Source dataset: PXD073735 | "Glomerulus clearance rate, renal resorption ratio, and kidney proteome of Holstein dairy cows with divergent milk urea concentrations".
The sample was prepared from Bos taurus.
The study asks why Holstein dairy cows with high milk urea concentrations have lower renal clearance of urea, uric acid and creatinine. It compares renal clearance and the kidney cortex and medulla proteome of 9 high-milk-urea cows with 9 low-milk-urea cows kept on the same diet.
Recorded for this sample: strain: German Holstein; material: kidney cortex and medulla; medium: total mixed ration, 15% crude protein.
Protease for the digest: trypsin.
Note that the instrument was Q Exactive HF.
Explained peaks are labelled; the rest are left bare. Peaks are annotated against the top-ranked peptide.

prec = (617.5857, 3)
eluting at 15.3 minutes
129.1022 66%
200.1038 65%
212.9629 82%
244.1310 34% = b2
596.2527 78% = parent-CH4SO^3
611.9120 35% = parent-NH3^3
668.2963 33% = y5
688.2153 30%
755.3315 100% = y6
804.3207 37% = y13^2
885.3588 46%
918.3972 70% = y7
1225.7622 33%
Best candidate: DKM[Oxidation]M[Oxidation]NGSHYSYSENR
Posterior probability: 90%
Modified residues: oxidation on M3 and oxidation on M4
Mass error: -0.4 ppm
Intensity explained: 55%
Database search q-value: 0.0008
Observed mass: 1849.735 Da
Residues the ladder does not order: D1-K2, M3-H8, Y11-R15